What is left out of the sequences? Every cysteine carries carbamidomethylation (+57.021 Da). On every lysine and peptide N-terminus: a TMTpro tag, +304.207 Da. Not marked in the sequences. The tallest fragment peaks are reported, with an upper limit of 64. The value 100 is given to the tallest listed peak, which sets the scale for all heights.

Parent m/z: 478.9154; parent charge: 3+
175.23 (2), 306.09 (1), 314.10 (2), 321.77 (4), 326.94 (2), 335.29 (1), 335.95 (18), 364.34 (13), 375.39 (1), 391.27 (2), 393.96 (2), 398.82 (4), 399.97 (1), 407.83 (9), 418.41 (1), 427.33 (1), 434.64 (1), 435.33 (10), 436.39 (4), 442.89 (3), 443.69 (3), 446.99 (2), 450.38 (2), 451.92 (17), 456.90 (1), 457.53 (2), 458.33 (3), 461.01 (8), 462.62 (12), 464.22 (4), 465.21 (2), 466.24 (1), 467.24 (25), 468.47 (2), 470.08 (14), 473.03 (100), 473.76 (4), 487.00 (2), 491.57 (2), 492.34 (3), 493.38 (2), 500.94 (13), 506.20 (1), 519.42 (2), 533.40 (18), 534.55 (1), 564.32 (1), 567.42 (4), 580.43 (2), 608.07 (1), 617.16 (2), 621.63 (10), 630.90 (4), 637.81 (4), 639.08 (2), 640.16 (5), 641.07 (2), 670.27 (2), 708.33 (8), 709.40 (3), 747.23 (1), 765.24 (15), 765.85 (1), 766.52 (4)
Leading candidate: LDHGSGEPYR (high, 99%)
PTMs: only the fixed ones
Elemental formula: C56[13C]7H96N16[15N]2O20
Cleavages seen: 6 of 9
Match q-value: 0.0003
Species: Homo sapiens
Measured neutral mass: 1433.724 Da
Ions assigned: 335.95 b3++ | 364.34 b4++ | 407.83 b5++ | 435.33 y3 | 451.92 y8++ | 473.03 prec-H2O+++ | 500.94 b7++ | 533.40 b2 | 534.55 b2 iso1 | 630.90 b9++ | 708.33 y6 | 765.24 y7

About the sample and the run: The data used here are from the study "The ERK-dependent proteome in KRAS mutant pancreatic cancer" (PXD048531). Taxon: Homo sapiens. The sample: material: cultured cells; health: pancreatic ductal adenocarcinoma (KRAS mutant); extract: total peptides (global proteome); multiplexed conditions: SCH772984 1 uM vs vehicle (DMSO), 1 h and 24 h; fraction: 8. Enzymatic digestion was performed using trypsin. Fragmentation by CID; spectra measured on Orbitrap Fusion Lumos. MS2 resolution: low (0.5 m/z tolerance).